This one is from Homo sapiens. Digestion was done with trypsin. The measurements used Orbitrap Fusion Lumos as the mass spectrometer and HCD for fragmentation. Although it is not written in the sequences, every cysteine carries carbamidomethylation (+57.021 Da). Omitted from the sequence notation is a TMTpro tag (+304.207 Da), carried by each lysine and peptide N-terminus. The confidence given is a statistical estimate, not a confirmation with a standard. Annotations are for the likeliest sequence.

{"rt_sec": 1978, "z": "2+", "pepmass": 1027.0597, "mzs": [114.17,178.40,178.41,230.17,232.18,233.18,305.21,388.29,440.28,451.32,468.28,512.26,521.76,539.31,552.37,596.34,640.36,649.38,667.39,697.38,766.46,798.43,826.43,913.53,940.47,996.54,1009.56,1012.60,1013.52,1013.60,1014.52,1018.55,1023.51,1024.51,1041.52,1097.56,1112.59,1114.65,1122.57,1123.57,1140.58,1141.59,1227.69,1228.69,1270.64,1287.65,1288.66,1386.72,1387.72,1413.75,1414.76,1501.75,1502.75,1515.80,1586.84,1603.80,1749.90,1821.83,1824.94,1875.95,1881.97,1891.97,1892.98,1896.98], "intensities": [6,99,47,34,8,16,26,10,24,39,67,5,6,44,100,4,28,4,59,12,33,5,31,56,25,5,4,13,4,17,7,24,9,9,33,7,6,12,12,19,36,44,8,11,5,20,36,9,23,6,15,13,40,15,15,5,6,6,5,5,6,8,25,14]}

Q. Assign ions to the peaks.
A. 451.32 [y1 +K], 552.37 [y2 +T], 667.39 [y3 +D], 766.46 [y4 +V], 913.53 [y5 +F], 1012.60 [y6 +V], 1227.69 [y8 +NT], 1413.75 [y10 +GE], 468.28 [b1 +Y], 539.31 [b2 +A], 640.36 [b3 +T], 697.38 [b4 +G], 826.43 [b5 +E], 940.47 [b6 +N], 1041.52 [b7 +T], 1140.58 [b8 +V], 1287.65 [b9 +F], 1386.72 [b10 +V], 1501.75 [b11 +D], 649.38 [y3-H2O], 1023.51 [b7-H2O], 1122.57 [b8-H2O], 440.28 [a1], 798.43 [a5], 1013.52 [a7], 1112.59 [a8], 1018.55 [precursor-NH3^2], 305.21 [whole tag], 1024.51 [b7-H2O 13C], 1141.59 [b8 13C], 1228.69 [y8 13C]

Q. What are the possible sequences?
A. YATGENTVFVDTK
Reliability: 0.99
Alternatives: -

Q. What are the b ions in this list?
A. b1, b2, b3, b4, b5, b6, b7, b8, b9, b10 and b11.

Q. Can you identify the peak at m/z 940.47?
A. The ion observed at m/z 940.47 is b6. It represents the first 6 residues (YATGEN), charge 1+.